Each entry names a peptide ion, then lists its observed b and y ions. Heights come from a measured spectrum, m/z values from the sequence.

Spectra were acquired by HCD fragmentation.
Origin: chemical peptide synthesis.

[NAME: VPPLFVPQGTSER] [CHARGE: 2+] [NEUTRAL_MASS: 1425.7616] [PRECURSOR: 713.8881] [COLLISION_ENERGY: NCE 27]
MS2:
197.128  18.0 b2; 294.181  2.0 b3; 407.265  3.0 b4; 554.334  8.0 b5; 615.828  8.0 y11++;
653.402  12.0 b6; 664.354  100.0 y12++; 774.374  24.0 y7; 873.442  6.0 y8; 1020.511  7.0 y9;
1133.595  2.0 y10; 1230.648  30.0 y11

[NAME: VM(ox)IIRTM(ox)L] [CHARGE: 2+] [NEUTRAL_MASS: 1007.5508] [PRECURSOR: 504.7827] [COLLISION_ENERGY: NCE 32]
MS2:
132.102  5.0 y1; 247.111  52.0 b2; 279.137  2.0 y2; 360.195  7.0 b3; 365.718  3.0 b6++;
380.185  3.0 y3; 381.731  2.0 y6++; 439.235  3.0 b7++; 455.248  7.0 y7++; 473.279  15.0 b4;
536.286  20.0 y4; 629.380  3.0 b5; 649.370  50.0 y5; 730.428  2.0 b6; 762.454  100.0 y6;
877.463  3.0 b7; 909.490  23.0 y7

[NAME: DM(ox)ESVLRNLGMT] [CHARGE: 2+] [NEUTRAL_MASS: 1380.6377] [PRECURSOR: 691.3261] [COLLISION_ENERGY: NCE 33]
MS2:
120.066  54.0 y1; 251.106  40.0 y2; 263.070  100.0 b2; 308.127  4.0 y3; 392.112  47.0 b3;
421.212  3.0 y4; 424.203  7.0 b7++; 479.144  22.0 b4; 481.224  21.0 b8++; 537.766  12.0 b9++;
566.277  20.0 b10++; 578.213  3.0 b5; 691.356  78.0 y6; 804.440  78.0 y7; 847.398  13.0 b7;
903.508  42.0 y8; 961.441  23.0 b8; 990.540  69.0 y9; 1074.525  26.0 b9; 1119.583  76.0 y10;
1131.546  68.0 b10; 1262.587  7.0 b11

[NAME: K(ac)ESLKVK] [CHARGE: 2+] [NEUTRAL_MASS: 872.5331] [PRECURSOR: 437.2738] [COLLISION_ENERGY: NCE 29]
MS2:
147.113  38.0 y1; 300.155  9.0 b2; 387.187  11.0 b3; 487.360  22.0 y4; 574.392  100.0 y5;
727.435  18.0 b6

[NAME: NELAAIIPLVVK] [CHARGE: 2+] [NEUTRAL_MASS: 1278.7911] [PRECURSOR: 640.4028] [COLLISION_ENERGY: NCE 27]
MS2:
147.113  17.0 y1; 244.093  100.0 b2; 246.181  8.0 y2; 345.250  7.0 y3; 357.177  71.0 b3;
428.214  38.0 b4; 499.251  19.0 b5; 555.386  43.0 y5; 612.335  7.0 b6; 668.471  45.0 y6;
781.555  50.0 y7; 852.592  96.0 y8; 923.629  97.0 y9; 1036.713  31.0 y10

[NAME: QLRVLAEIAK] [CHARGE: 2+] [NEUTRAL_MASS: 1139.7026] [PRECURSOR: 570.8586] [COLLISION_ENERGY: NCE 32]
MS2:
147.113  47.0 y1; 218.150  52.0 y2; 242.150  2.0 b2; 331.234  14.0 y3; 341.224  3.0 b6++;
398.251  2.0 b3; 405.745  17.0 b7++; 460.277  3.0 y4; 462.287  4.0 b8++; 497.319  1.0 b4;
497.806  1.0 b9++; 531.314  5.0 y5; 610.404  5.0 b5; 644.398  3.0 y6; 681.441  10.0 b6;
743.466  3.0 y7; 810.483  100.0 b7; 923.567  43.0 b8; 994.604  37.0 b9

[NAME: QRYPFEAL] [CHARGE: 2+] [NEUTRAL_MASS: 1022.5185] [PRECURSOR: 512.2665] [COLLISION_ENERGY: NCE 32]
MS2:
132.102  43.0 y1; 203.139  45.0 y2; 273.145  7.0 b4++; 285.167  12.0 b2; 346.679  5.0 b5++;
411.201  10.0 b6++; 446.719  3.0 b7++; 448.230  27.0 b3; 576.303  2.0 y5; 692.352  39.0 b5;
821.394  100.0 b6; 892.431  33.0 b7

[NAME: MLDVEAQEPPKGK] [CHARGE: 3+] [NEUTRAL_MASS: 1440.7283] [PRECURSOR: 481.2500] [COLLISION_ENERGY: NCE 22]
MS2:
147.113  1.0 y1; 204.134  2.0 y2; 245.132  17.0 b2; 263.671  5.0 y5++; 360.159  6.0 b3;
392.222  1.0 y7++; 427.740  4.0 y8++; 429.282  2.0 y4; 459.227  3.0 b4; 492.261  10.0 y9++;
526.335  19.0 y5; 541.796  12.0 y10++; 588.270  3.0 b5; 599.309  100.0 y11++; 655.377  5.0 y6;
655.851  44.0 y12++; 659.307  2.0 b6; 783.436  2.0 y7; 787.365  1.0 b7; 854.473  2.0 y8;
983.516  2.0 y9

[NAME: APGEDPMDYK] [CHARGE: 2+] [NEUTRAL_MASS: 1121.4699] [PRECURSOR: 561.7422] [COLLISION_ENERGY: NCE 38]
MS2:
147.113  29.0 y1; 169.097  16.0 b2; 226.119  6.0 b3; 310.176  79.0 y2; 355.161  4.0 b4;
425.203  23.0 y3; 470.188  9.0 b5; 526.224  22.0 y9++; 556.244  7.0 y4; 653.296  100.0 y5;
768.323  11.0 y6; 813.308  3.0 b8; 897.366  5.0 y7; 954.387  43.0 y8; 1051.440  3.0 y9

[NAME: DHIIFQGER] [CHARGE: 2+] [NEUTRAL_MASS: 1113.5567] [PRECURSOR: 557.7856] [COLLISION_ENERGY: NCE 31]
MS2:
175.119  5.0 y1; 253.093  100.0 b2; 361.183  6.0 y3; 366.177  45.0 b3; 479.261  8.0 b4;
489.242  9.0 y4; 500.272  14.0 y8++; 626.330  2.0 b5; 636.310  37.0 y5; 749.394  75.0 y6;
862.478  52.0 y7

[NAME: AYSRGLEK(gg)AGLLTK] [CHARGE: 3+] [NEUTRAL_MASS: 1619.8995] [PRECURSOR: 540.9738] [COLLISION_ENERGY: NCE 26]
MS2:
147.113  6.0 y1; 235.108  11.0 b2; 248.160  8.0 y2; 361.245  5.0 y3; 389.198  2.0 b7++;
422.766  14.0 y7++; 474.329  2.0 y4; 487.287  3.0 y8++; 510.267  19.0 b8++; 531.350  30.0 y5;
545.786  12.0 b9++; 574.296  2.0 b10++; 602.387  34.0 y6; 630.838  3.0 b11++; 648.346  10.0 b6;
650.391  3.0 y11++; 687.380  3.0 b12++; 693.907  100.0 y12++; 737.904  3.0 b13++; 775.438  23.0 y13++;
777.389  19.0 b7; 844.525  6.0 y7; 973.568  2.0 y8; 1019.527  1.0 b8

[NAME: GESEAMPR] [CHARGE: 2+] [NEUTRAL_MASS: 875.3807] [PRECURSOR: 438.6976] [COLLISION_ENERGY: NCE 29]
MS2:
175.119  21.0 y1; 187.071  38.0 b2; 272.172  39.0 y2; 274.103  6.0 b3; 302.150  2.0 y5++;
345.666  2.0 y6++; 403.212  27.0 y3; 474.249  100.0 y4; 603.292  28.0 y5; 690.324  95.0 y6

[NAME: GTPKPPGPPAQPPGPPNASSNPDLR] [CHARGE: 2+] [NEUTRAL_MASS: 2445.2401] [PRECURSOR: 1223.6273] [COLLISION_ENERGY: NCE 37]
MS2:
175.119  19.5 y1; 256.129  6.1 b3; 288.203  90.2 y2; 384.224  9.8 b4; 481.277  20.7 b5;
500.283  12.2 y4; 614.326  4.9 y5; 635.351  4.9 b7; 661.328  4.9 y13++; 701.358  4.9 y6;
709.855  36.6 y14++; 788.390  6.1 y7; 859.427  6.1 y8; 906.455  25.6 y18++; 934.966  6.1 y19++;
983.492  6.1 y20++; 1028.552  9.8 b11; 1032.019  93.9 y21++; 1070.522  6.1 y10; 1167.575  13.4 y11;
1224.597  25.6 y12; 1321.650  23.2 y13; 1418.702  100.0 y14; 1546.761  6.1 y15; 1617.798  3.7 y16;
1714.851  6.1 y17; 1811.903  9.8 y18; 1868.925  8.5 y19; 1965.978  8.5 y20